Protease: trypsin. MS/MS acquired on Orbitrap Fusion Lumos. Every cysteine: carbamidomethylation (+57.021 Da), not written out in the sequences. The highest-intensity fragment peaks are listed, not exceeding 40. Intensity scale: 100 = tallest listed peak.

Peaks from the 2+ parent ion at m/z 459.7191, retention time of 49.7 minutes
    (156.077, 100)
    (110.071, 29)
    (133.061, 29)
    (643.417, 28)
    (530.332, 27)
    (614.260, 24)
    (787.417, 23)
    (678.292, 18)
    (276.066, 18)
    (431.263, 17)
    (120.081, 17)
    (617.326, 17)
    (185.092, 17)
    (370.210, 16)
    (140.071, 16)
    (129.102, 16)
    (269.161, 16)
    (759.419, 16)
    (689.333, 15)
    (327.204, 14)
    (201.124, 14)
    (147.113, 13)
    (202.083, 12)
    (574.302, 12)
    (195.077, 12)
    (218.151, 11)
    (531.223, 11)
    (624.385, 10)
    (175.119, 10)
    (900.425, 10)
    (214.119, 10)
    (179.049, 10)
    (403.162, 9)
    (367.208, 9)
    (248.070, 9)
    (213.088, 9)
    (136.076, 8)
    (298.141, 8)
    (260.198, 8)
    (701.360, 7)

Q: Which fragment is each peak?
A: y1 = 156.08, y2 = 269.16, y3 = 370.21, y5 = 574.30, y6 = 689.33, b2-NH3 = 213.09, b5-H2O = 531.22, H immonium = 110.07, F immonium = 120.08

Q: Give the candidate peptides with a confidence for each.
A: QTDGFTIH [99%]

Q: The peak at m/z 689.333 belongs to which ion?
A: mz=689.333; ion=y6; description=the last 6 residues (DGFTIH), charge 1+

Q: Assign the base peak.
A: The ion at m/z 156.077 is y1, corresponding to the last residue (H), charge 1+.